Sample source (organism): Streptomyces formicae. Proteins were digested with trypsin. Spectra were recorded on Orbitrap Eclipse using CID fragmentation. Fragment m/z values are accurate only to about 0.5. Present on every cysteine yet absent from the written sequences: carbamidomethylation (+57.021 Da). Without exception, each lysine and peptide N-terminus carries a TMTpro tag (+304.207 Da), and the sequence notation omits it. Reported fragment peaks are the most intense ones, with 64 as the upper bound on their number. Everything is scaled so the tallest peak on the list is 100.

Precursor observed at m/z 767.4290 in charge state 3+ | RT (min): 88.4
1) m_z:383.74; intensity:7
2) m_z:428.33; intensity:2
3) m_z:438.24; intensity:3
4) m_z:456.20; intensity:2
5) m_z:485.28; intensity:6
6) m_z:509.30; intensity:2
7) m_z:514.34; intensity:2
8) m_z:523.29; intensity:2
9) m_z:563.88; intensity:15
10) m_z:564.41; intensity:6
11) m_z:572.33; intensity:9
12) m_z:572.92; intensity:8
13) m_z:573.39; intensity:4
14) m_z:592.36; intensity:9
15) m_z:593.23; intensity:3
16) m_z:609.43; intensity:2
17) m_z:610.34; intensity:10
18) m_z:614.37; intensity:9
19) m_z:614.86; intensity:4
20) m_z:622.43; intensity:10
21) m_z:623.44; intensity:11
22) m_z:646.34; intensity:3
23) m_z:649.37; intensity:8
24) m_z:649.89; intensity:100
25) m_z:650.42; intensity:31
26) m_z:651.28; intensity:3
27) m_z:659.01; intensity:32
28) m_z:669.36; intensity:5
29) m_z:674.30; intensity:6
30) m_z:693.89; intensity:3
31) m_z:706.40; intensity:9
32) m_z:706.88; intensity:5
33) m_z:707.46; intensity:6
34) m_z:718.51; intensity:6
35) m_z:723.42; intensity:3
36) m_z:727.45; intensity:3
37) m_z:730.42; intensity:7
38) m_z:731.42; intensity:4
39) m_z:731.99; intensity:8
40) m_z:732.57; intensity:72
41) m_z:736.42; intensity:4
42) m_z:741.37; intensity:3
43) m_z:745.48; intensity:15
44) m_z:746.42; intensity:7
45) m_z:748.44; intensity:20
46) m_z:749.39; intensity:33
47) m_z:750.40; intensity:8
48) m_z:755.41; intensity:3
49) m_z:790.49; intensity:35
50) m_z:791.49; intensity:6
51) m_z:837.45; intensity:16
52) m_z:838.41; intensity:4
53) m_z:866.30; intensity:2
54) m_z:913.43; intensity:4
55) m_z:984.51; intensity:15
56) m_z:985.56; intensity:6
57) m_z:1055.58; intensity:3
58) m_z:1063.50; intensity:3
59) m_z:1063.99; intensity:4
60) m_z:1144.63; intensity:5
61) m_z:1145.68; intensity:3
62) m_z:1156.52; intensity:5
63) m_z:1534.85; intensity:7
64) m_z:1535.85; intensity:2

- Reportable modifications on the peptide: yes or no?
  No modifications to list.

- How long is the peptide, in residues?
  21 residues long.

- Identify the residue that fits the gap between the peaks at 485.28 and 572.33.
  A gap of 87.05 fits serine (S), residue mass 87.03.

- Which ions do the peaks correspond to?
  649.89 b11-H2O(2+)
732.57 b12(2+)
790.49 b5
749.39 y8-NH3
659.01 b11(2+)
748.44 y8-H2O
837.45 y9
984.51 y10
623.44 b10(2+)
622.43 b3
614.37 b10-H2O(2+)
572.33 y6
750.40 y8-NH3 M+1
383.74 y8(2+)
1534.85 b13
485.28 y5
1156.52 y12
1144.63 b9
669.36 y7
838.41 y9 M+1
723.42 b12-H2O(2+)
1055.58 y11
1145.68 b9 M+1
428.33 y4
1535.85 b13 M+1
509.30 b2

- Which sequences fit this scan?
  GFLPAPGTVTAFAPPSGPGVR
P(correct): 0.99
Not ruled out: none

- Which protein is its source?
  biotin carboxylase (KY5_5057c, A0A291QF60), residues 344 to 364.

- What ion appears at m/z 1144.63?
  The peak at m/z 1144.63 is b9: the first 9 residues (GFLPAPGTV), charge 1+.

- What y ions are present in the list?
  y4, y5, y6, y7, y8, y9, y10, y11 and y12.